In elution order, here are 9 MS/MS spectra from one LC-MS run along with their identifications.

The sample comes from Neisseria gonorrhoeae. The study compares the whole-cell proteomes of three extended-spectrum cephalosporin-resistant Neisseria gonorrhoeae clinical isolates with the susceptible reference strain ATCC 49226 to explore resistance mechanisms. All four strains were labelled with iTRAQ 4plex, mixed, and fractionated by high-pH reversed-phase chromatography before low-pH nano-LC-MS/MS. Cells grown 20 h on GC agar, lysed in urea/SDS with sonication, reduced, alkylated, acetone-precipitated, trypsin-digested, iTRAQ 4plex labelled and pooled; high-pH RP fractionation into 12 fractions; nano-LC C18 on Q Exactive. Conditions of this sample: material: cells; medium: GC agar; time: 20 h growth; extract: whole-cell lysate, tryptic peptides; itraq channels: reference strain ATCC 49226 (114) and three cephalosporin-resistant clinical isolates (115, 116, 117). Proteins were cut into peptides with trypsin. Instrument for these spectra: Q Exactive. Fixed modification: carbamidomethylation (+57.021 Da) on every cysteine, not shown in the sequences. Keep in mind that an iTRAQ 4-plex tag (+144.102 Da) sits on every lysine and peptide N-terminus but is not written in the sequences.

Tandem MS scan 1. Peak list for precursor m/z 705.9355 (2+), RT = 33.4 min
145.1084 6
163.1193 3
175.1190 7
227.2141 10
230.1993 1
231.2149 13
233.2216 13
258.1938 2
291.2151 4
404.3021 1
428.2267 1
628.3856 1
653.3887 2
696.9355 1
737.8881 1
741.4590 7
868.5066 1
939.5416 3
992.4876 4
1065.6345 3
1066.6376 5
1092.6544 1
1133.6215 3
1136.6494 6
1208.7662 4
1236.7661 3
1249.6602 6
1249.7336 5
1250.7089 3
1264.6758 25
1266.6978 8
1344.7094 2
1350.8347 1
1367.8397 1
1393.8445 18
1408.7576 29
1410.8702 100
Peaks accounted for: {"145.11": "tag ion", "175.12": "y1", "230.20": "a1", "258.19": "b1", "653.39": "b5-NH3", "696.94": "p-H2O++", "741.46": "y7", "1065.63": "y10-NH3", "1066.64": "b9", "1136.65": "y11-NH3", "1208.77": "a11", "1236.77": "b11", "1410.87": "p"}
Proposed peptides:
* IAGQRPVVTVAR	fairly high
PTMs: only the fixed ones | Mass error: -1.7 ppm | Observed mass: 1409.856 Da

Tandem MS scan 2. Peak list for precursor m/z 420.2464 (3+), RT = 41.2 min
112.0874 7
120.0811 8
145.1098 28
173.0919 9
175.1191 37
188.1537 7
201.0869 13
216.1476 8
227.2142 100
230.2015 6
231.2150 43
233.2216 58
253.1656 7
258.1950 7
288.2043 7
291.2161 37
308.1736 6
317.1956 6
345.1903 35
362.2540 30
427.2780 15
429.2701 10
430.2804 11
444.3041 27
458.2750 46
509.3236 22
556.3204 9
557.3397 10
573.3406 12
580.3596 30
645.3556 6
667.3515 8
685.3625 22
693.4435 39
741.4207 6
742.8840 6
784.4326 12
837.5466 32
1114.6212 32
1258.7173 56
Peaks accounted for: {"112.09": "R-NH3 immonium", "145.11": "tag ion", "175.12": "y1", "188.15": "a1", "216.15": "b1", "317.20": "a2", "345.19": "b2", "427.28": "y3-NH3", "430.28": "a3", "444.30": "y3", "458.28": "b3", "556.32": "y4-NH3", "557.34": "b4", "573.34": "y4", "685.36": "y5-NH3", "784.43": "y6-NH3", "1258.72": "p"}
Proposed peptides:
* AELVEEIRR	high
PTMs: only the fixed ones | Mass error: +0.9 ppm | Observed mass: 1257.717 Da

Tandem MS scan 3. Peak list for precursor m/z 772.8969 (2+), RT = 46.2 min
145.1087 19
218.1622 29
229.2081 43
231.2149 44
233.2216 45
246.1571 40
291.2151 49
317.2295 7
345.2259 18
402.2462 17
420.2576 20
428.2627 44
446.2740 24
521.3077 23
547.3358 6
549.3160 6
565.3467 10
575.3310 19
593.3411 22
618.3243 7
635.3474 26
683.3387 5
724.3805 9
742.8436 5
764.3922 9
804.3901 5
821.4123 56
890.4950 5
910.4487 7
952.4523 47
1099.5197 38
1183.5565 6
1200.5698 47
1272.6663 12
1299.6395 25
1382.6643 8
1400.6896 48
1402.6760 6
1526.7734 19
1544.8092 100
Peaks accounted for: {"145.11": "tag ion", "218.16": "a1", "246.16": "b1", "291.22": "y1", "317.23": "a2", "345.23": "b2", "402.25": "y2-H2O", "420.26": "y2", "428.26": "b3-H2O", "446.27": "b3", "521.31": "y3", "565.35": "a4", "575.33": "b4-H2O", "593.34": "b4", "618.32": "y4-NH3", "635.35": "y4", "724.38": "b5", "764.39": "y5", "804.39": "y6-NH3", "821.41": "y6", "910.45": "b7", "952.45": "y7", "1099.52": "y8", "1200.57": "y9", "1299.64": "y10"}
Proposed peptides:
* TVTFMGENTEK	high
PTMs: only the fixed ones | Mass error: -0.2 ppm | Observed mass: 1543.779 Da

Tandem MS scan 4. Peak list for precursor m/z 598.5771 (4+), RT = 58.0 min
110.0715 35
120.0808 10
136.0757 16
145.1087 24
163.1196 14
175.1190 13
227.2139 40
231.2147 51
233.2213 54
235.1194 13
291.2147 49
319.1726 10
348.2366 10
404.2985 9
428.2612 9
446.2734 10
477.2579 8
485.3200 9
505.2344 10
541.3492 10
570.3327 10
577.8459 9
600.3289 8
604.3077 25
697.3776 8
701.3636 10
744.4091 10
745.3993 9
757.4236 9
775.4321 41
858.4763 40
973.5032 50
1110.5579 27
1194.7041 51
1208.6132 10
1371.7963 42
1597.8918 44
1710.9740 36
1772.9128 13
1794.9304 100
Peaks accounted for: {"110.07": "H immonium", "145.11": "tag ion", "291.21": "y1", "428.26": "b3-H2O", "446.27": "b3", "485.32": "y3", "541.35": "b4-H2O", "757.42": "b6-H2O", "775.43": "b6", "858.48": "y6"}
Proposed peptides:
* ITSITDVTPLPHNGCRPPK	fairly high
PTMs: only the fixed ones | Mass error: -8.0 ppm | Observed mass: 2390.279 Da

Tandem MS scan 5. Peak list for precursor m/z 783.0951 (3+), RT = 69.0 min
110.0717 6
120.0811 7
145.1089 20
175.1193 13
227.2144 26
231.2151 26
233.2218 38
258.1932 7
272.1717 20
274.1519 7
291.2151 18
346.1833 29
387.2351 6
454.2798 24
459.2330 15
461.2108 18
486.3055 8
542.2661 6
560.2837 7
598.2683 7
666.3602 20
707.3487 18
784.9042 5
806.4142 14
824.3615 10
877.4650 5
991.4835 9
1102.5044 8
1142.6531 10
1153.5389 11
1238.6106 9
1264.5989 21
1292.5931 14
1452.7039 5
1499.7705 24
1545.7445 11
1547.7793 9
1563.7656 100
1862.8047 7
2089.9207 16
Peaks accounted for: {"120.08": "F immonium", "145.11": "tag ion", "291.22": "y1", "454.28": "y2", "459.23": "b4", "542.27": "b5-H2O", "560.28": "b5", "666.36": "y4", "707.35": "b6", "806.41": "b7", "877.47": "b8", "1142.65": "y7"}
Proposed peptides:
* AGADTFVAGSAIFGKPDYK	high
PTMs: only the fixed ones | Mass error: +2.1 ppm | Observed mass: 2346.263 Da

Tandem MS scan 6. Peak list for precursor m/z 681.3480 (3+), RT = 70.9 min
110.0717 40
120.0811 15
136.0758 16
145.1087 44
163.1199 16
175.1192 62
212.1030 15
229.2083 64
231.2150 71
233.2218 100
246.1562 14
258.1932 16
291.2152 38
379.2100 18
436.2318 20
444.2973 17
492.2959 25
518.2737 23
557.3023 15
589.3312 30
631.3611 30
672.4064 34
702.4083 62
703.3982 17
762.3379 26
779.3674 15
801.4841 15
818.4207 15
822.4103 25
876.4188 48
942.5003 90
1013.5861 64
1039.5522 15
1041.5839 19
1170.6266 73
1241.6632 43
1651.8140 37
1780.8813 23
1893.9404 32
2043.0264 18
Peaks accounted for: {"120.08": "F immonium", "145.11": "tag ion", "175.12": "y1", "444.30": "b3", "672.41": "b5", "762.34": "y7-NH3", "779.37": "y7", "876.42": "y8"}
Proposed peptides:
* VTVLDPDPNAPAAEFADR	fairly high
PTMs: only the fixed ones | Mass error: -0.8 ppm | Observed mass: 2041.022 Da

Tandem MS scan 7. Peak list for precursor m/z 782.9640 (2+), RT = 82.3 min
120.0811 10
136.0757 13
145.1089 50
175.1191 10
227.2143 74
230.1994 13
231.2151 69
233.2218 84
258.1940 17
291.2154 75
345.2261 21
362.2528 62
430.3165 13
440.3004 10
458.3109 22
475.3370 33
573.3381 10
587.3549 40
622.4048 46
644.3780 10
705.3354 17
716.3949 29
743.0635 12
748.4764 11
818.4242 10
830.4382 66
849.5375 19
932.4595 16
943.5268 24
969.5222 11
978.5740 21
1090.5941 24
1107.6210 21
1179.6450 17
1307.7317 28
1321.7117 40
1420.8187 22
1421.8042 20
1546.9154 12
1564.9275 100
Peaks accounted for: {"120.08": "F immonium", "145.11": "tag ion", "230.20": "a1", "258.19": "b1", "291.22": "y1", "345.23": "b2", "362.25": "y2", "430.32": "a3", "440.30": "b3-H2O", "458.31": "b3", "475.34": "y3", "587.35": "b4", "622.40": "y4", "716.39": "b5", "830.44": "b6", "849.54": "y6", "943.53": "b7", "978.57": "y7", "1090.59": "b8", "1107.62": "y8", "1307.73": "y10", "1564.93": "p"}
Proposed peptides:
* LSLEENIFLAK	high
PTMs: only the fixed ones | Mass error: +1.2 ppm | Observed mass: 1563.913 Da

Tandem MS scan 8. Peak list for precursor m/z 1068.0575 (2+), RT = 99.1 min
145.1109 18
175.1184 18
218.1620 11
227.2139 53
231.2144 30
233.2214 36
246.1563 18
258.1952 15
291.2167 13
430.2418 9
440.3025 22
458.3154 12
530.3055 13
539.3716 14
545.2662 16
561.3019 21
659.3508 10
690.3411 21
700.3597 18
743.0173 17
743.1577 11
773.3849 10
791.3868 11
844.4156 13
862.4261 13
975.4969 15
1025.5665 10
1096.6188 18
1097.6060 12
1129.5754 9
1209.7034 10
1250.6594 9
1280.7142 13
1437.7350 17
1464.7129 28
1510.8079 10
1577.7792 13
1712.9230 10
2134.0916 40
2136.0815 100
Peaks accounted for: {"175.12": "y1", "218.16": "a1", "246.16": "b1", "530.31": "y4", "561.30": "b4", "659.35": "y5", "690.34": "b5", "773.38": "b6-H2O", "791.39": "b6", "844.42": "b7-H2O", "862.43": "b7", "975.50": "b8", "1025.57": "y9-CH4SO", "1129.58": "b10-CH4SO"}
Proposed peptides:
* TISDETALAM[Oxidation]GLIENLQR	high
PTMs: oxidation on M10 | Mass error: -2.7 ppm | Observed mass: 2134.100 Da

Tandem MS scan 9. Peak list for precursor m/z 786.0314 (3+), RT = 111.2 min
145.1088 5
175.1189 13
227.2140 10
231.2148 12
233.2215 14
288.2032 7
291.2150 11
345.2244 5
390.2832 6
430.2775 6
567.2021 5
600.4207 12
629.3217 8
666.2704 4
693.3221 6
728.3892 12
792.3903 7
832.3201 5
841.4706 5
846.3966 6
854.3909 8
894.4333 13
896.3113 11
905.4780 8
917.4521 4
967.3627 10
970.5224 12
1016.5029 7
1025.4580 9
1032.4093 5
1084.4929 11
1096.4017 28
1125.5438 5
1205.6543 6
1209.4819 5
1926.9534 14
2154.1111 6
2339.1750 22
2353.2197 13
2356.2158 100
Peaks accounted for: {"145.11": "tag ion", "175.12": "y1", "288.20": "y2", "567.20": "b3", "629.32": "y5-CH4SO", "666.27": "b4", "693.32": "y5", "728.39": "y6-CH4SO", "792.39": "y6", "832.32": "b6-CH4SO", "905.48": "y7", "967.36": "b7", "970.52": "y8-CH4SO", "1016.50": "y8-H2O", "1032.41": "b8-CH4SO", "1096.40": "b8", "1209.48": "b9"}
Proposed peptides:
* CDM[Oxidation]VDDAELLELVEM[Oxidation]EIR	high
PTMs: oxidation on M3 and oxidation on M15 | Mass error: -1.8 ppm | Observed mass: 2355.072 Da